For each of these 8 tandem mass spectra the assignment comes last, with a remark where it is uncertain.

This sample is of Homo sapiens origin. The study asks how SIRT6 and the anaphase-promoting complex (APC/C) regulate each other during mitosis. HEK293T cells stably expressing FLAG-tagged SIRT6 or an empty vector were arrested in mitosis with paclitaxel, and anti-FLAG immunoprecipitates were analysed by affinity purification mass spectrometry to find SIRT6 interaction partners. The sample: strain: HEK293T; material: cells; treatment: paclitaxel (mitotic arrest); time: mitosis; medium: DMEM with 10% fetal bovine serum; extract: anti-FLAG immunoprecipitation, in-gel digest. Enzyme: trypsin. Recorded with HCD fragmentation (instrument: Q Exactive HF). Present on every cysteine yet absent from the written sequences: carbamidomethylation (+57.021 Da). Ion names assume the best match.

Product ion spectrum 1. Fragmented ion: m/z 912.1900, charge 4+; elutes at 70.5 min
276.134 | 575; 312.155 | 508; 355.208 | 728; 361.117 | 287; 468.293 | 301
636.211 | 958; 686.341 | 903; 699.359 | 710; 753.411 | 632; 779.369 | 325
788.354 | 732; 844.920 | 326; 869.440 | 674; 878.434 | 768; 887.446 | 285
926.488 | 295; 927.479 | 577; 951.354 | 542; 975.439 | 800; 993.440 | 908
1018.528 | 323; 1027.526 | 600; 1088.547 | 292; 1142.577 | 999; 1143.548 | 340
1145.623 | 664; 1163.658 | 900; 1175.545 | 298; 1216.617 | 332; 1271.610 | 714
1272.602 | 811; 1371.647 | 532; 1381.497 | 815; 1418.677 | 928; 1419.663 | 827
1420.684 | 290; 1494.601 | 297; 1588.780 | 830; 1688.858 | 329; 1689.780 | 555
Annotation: no assignments
Possible identities: unidentified

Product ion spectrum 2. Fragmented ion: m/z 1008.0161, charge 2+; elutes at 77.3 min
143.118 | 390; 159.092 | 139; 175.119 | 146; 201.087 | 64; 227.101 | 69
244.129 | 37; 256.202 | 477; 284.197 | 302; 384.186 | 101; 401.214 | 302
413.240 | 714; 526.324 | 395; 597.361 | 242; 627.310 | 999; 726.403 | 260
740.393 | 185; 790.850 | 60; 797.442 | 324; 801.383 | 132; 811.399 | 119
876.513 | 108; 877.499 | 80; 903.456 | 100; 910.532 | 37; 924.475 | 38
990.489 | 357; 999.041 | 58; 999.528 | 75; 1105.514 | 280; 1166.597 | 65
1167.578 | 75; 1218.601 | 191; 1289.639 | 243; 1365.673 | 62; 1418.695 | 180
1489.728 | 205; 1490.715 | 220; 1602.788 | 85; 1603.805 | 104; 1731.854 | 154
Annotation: no assignments
Possible identities: unknown

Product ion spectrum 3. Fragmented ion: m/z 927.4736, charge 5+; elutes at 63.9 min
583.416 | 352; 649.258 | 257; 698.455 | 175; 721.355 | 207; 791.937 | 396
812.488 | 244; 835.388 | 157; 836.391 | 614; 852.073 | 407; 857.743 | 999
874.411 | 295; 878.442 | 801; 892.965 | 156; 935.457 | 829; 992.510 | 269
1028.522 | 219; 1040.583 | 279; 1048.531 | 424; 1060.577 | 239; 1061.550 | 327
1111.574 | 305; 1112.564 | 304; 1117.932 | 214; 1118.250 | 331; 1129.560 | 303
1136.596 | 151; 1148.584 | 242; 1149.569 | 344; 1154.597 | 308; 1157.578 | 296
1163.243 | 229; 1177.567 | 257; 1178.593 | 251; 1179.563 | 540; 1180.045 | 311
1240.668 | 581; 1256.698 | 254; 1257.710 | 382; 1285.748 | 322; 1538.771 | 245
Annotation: no assignments
Possible identities: no reliable match

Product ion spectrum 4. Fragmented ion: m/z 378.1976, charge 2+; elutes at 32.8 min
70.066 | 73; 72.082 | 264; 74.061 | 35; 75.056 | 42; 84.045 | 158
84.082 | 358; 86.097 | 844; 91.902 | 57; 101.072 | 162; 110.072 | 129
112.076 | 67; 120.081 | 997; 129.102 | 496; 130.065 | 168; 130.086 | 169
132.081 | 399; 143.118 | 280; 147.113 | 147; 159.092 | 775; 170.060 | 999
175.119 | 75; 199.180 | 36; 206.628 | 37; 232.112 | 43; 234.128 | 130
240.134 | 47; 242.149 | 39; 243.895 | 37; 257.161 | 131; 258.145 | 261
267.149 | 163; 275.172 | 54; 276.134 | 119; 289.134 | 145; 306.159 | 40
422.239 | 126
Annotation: no assignments
Possible identities: unassigned

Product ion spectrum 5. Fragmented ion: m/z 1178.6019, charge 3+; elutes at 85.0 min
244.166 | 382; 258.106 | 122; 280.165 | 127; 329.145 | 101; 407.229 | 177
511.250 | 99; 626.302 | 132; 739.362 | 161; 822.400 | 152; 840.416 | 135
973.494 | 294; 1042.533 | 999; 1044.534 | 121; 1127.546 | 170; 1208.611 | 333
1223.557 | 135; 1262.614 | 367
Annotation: no assignments
Possible identities: no confident match

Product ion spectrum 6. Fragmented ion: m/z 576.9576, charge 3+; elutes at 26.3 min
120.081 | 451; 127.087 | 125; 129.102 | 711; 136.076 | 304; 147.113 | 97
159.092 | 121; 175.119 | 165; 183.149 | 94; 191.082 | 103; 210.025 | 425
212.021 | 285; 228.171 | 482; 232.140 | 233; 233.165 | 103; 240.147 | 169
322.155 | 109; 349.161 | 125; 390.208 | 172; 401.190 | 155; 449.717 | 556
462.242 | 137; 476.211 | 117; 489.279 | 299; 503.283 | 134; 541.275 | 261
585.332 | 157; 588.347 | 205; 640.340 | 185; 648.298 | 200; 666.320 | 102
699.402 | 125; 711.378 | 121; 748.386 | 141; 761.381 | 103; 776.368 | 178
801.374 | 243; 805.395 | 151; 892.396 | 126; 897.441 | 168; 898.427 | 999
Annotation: no assignments
Possible identities: no reliable match

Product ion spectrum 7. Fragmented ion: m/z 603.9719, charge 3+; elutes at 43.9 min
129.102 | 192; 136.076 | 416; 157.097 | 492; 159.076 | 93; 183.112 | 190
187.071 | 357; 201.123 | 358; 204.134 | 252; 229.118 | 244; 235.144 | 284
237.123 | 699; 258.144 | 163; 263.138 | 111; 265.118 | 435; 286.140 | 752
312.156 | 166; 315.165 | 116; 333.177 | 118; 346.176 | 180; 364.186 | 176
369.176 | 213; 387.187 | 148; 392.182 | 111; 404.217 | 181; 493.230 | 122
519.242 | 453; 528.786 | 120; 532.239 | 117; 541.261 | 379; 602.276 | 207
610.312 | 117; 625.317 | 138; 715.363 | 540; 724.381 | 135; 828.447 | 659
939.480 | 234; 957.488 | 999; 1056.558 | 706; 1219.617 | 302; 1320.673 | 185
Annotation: no assignments
Possible identities: unknown

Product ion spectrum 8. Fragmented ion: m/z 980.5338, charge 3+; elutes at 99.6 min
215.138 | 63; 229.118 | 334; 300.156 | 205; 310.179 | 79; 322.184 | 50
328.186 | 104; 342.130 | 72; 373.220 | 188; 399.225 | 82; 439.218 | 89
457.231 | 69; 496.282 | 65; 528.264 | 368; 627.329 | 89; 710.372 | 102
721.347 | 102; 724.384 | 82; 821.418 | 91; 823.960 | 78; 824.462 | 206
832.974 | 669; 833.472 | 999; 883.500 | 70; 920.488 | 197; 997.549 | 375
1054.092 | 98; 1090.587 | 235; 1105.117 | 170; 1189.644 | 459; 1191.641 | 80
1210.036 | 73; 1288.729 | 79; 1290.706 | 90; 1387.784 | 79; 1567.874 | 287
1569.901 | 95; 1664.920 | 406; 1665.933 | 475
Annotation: no assignments
Possible identities: unknown